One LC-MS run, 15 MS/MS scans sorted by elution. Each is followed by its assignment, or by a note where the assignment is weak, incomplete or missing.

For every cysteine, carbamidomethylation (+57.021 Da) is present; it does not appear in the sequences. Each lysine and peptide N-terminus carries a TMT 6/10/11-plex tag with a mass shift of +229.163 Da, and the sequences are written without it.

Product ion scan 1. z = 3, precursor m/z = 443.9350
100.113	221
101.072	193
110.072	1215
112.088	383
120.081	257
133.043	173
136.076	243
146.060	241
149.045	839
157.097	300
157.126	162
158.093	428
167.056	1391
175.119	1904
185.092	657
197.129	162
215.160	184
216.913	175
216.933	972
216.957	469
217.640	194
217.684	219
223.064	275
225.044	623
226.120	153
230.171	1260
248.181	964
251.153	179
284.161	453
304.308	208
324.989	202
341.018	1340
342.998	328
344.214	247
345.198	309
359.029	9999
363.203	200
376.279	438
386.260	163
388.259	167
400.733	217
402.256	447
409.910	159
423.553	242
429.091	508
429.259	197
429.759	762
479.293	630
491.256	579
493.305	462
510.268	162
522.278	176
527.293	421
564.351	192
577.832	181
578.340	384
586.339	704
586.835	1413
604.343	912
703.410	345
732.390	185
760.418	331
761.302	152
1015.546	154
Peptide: DTKPGPTR - 40% / something unlisted - 60%
Explained peaks: 175.119 = y1, 527.293 = y5, 493.305 = y7++, 345.198 = b1, 402.256 = b3++, 479.293 = b5++, 578.340 = b7++, 158.093 = y1-NH3, 510.268 = y5-NH3, 112.088 = immonium R-NH3, 230.171 = intact tag

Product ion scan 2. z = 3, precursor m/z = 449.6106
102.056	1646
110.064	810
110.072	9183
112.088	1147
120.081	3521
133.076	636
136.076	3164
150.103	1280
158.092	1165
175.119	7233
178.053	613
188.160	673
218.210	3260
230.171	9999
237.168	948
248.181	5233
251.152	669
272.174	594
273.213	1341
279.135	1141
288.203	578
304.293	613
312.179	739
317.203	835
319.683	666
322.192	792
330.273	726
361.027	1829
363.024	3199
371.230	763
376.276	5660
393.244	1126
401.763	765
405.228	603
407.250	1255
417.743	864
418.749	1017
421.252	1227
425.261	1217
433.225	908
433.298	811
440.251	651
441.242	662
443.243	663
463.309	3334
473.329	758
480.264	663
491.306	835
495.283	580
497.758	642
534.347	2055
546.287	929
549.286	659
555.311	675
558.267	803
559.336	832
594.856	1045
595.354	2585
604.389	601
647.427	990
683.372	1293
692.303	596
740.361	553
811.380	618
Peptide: RQEGLASK - 75% / something unlisted - 25%
Explained peaks: 376.276 = y1, 463.309 = y2, 534.347 = y3, 647.427 = y4, 322.192 = b3++, 407.250 = b5++, 683.372 = b4-NH3, 102.056 = immonium E, 112.088 = immonium R-NH3, 230.171 = intact tag

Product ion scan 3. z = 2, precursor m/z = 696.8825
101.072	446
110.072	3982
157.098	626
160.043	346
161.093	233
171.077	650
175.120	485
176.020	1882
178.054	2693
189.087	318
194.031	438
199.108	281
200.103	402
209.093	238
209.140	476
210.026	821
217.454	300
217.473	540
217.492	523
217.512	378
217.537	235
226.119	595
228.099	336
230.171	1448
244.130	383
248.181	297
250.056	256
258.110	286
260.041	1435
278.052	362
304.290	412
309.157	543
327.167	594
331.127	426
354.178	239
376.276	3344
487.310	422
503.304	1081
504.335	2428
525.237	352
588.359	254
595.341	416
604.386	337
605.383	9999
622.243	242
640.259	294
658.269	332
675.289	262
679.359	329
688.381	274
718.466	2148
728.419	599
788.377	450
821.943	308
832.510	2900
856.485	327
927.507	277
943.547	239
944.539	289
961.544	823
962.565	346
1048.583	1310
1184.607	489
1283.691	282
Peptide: no confident match

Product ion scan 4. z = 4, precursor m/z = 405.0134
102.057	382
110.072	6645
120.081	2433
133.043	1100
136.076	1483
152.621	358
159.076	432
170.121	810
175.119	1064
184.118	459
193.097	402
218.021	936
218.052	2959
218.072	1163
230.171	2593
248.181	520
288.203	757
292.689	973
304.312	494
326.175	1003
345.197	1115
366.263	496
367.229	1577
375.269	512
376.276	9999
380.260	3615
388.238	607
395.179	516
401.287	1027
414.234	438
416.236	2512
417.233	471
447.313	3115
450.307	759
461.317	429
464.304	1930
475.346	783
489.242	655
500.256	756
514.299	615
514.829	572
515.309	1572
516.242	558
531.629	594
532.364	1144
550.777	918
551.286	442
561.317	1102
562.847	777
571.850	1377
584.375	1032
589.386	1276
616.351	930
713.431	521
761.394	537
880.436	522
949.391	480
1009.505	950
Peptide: not identified

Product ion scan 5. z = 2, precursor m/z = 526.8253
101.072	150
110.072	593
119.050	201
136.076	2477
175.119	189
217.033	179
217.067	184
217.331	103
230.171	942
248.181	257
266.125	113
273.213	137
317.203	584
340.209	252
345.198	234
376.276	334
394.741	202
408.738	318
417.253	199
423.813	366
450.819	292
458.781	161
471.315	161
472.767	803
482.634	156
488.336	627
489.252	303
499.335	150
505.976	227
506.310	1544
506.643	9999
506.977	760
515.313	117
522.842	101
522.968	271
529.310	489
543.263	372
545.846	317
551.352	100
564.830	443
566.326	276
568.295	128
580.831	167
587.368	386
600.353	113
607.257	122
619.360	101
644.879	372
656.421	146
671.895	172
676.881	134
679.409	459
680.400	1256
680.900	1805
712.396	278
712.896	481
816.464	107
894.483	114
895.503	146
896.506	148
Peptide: no confident match

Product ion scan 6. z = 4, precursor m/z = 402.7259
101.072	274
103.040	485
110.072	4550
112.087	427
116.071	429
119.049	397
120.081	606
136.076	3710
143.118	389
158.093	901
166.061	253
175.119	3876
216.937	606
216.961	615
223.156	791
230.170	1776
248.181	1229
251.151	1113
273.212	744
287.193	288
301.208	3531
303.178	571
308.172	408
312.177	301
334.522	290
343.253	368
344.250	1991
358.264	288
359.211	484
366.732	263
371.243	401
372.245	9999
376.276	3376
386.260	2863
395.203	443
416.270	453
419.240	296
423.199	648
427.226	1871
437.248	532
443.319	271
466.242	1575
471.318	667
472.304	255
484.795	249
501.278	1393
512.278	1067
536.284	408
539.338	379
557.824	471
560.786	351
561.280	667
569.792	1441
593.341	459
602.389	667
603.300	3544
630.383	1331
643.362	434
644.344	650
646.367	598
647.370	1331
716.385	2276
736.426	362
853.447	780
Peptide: no reliable match

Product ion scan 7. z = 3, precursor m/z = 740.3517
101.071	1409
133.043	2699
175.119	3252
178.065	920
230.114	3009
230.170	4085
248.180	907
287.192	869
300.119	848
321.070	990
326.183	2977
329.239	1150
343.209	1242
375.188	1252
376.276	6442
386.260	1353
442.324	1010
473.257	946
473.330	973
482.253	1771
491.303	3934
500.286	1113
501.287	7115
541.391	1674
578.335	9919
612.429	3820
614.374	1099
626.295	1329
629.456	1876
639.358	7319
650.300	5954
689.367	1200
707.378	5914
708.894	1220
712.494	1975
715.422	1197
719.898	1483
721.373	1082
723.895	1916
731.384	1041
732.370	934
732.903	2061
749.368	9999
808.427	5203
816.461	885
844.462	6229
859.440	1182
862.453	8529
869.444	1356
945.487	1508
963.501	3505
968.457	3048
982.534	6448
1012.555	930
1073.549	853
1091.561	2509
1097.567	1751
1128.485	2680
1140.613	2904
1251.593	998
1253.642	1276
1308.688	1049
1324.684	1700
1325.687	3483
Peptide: GVDLTEPAQPARSQCCSN - 80% / something unlisted - 20%
Explained peaks: 287.192 = b1, 386.260 = b2, 501.287 = b3, 614.374 = b4, 715.422 = b5, 844.462 = b6, 1012.555 = b8, 1140.613 = b9, 1308.688 = b11, 732.903 = b12++, 723.895 = b12-H2O++, 101.071 = immonium Q, 133.043 = immonium C(cam), 230.170 = intact tag

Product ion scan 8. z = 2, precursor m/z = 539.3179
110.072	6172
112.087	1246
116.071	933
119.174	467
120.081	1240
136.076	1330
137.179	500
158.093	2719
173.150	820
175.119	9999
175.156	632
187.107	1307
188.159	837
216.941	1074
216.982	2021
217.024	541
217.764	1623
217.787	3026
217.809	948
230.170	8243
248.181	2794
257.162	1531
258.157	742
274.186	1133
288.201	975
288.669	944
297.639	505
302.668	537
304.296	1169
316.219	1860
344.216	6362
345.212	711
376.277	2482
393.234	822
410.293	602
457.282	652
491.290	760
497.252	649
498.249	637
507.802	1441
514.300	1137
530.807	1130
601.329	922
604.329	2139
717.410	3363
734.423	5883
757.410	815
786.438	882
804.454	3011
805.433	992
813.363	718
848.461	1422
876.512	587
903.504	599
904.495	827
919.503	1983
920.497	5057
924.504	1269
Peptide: NPYLSVR - 45% / something unlisted - 55%
Explained peaks: 175.119 = y1, 274.186 = y2, 734.423 = y6, 344.216 = b1, 604.329 = b3, 717.410 = b4, 804.454 = b5, 903.504 = b6, 158.093 = y1-NH3, 257.162 = y2-NH3, 457.282 = y4-NH3, 786.438 = b5-H2O, 316.219 = a1, 530.807 = precursor-NH3++, 187.107 = int. SV, 112.087 = immonium R-NH3, 136.076 = immonium Y, 230.170 = intact tag

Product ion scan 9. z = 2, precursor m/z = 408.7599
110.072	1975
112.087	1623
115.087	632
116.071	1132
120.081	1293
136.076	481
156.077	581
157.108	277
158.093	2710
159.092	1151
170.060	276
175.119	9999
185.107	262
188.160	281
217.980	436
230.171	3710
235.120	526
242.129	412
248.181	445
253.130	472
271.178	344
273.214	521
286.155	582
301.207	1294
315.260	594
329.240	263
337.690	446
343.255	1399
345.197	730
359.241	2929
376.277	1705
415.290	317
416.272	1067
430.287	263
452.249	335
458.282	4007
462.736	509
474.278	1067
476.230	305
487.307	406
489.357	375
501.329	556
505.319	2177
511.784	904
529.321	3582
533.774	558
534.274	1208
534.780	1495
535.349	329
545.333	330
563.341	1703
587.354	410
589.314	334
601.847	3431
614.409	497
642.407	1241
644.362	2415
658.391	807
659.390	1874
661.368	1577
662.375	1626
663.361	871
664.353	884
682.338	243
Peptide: unassigned

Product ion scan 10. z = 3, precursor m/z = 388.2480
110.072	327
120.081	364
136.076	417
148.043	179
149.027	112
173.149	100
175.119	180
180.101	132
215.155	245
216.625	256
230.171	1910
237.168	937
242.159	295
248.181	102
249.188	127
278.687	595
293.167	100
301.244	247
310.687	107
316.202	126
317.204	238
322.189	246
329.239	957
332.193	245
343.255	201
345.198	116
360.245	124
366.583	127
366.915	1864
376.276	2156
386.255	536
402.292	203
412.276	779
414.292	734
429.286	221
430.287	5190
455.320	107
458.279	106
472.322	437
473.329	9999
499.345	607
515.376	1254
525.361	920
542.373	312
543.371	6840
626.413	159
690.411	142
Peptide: LSTSAPK selected as M+1 - 25% / SILAGDK selected as M+1 - 15% / something unlisted - 60%
Explained peaks for the leading candidate: 376.276 = y1, 473.329 = y2, 237.168 = y2++, 316.202 = y4++, 343.255 = b1, 430.287 = b2, 455.320 = y2-H2O, 412.276 = b2-H2O, 402.292 = a2, 230.171 = intact tag

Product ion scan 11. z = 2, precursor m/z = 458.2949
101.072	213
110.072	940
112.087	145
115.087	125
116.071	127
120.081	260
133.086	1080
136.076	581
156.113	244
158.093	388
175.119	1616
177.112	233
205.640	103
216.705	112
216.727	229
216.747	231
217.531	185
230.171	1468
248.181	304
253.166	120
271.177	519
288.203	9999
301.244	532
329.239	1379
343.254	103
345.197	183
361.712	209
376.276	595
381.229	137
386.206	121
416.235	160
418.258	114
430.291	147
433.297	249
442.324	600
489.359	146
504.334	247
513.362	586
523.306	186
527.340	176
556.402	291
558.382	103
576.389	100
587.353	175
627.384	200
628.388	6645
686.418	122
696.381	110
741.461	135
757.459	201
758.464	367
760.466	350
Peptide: no reliable match

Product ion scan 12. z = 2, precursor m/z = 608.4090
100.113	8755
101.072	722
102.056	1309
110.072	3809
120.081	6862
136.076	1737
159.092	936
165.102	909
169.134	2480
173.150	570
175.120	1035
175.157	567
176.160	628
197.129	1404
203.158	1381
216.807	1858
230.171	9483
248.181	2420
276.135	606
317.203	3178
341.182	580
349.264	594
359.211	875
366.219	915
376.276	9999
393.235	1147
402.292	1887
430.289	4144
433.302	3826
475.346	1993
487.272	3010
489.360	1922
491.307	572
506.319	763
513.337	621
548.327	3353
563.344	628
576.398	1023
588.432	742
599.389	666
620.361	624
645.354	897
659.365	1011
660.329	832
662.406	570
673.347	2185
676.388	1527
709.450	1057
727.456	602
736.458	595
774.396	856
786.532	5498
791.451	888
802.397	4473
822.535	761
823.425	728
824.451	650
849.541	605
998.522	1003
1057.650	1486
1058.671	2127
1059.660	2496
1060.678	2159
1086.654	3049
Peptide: SIPLSIK - 45% / SLPLSLK - 5% / something unlisted - 50%
Explained peaks for the leading candidate: 376.276 = y1, 489.360 = y2, 576.398 = y3, 786.532 = y5, 317.203 = b1, 430.289 = b2, 727.456 = b5, 709.450 = b5-H2O, 822.535 = b6-H2O, 402.292 = a2, 230.171 = intact tag
Looks chimeric with: EQWEPVFQDGK, charge 3, m/z 607.66; its peaks: 433.302 = y2, 487.272 = b2, 548.327 = y3, 676.388 = y4, 802.397 = b4, 998.522 = b6

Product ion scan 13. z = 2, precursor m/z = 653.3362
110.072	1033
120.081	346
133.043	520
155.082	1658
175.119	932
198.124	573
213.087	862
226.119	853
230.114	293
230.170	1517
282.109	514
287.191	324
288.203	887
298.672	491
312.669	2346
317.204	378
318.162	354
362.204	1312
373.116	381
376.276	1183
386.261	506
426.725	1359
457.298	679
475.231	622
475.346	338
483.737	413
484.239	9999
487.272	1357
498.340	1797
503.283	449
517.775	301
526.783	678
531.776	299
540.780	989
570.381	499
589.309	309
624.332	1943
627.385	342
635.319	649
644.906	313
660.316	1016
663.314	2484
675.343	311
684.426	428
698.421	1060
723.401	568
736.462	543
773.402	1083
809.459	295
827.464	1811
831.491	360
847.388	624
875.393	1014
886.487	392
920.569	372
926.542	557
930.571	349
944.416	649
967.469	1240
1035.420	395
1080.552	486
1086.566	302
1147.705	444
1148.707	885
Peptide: unassigned
Some peaks fit a peptide that may have been co-isolated: SWCPDCVEAEPIIR, charge 3, m/z 654.32; its peaks: 175.119 = y1, 288.203 = y2, 498.340 = y4, 503.283 = b2, 627.385 = y5, 663.314 = b3, 698.421 = y6, 827.464 = y7, 875.393 = b5, 1035.420 = b6, 1086.566 = y9

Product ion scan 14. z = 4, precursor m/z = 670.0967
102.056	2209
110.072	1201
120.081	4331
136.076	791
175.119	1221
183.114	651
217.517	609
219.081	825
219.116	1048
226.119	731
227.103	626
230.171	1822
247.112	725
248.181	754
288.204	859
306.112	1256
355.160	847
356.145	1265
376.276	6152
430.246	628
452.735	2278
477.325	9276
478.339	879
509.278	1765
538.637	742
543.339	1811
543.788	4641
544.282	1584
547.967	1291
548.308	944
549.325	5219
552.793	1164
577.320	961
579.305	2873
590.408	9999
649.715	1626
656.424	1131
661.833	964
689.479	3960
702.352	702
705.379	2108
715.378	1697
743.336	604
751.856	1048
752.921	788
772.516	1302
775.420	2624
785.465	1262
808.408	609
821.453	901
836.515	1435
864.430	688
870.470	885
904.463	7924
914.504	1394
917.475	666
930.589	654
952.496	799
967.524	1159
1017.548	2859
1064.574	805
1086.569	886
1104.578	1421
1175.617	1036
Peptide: none found
Some peaks fit a peptide that may have been co-isolated: TFAPEEISAM(+15.99)VLTK, charge 3, m/z 671.05; its peaks: 376.276 = y1, 477.325 = y2, 549.325 = b3, 590.408 = y3, 689.479 = y4, 775.420 = b5, 836.515 = y5, 904.463 = b6, 1017.548 = b7, 1104.578 = b8, 1175.617 = b9

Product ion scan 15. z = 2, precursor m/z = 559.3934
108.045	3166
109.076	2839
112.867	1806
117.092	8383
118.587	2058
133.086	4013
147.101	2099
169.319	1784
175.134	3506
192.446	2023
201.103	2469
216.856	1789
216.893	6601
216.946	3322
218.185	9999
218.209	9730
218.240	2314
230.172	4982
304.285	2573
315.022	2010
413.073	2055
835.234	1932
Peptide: not identified

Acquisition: The sample analysed here came from Rattus norvegicus. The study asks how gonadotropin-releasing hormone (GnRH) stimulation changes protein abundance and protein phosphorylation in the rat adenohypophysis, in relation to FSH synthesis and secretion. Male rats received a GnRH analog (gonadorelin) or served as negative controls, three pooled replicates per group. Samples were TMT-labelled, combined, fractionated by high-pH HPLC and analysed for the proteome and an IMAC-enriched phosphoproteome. The sample was digested using trypsin. Instrument: Q Exactive HF, HCD.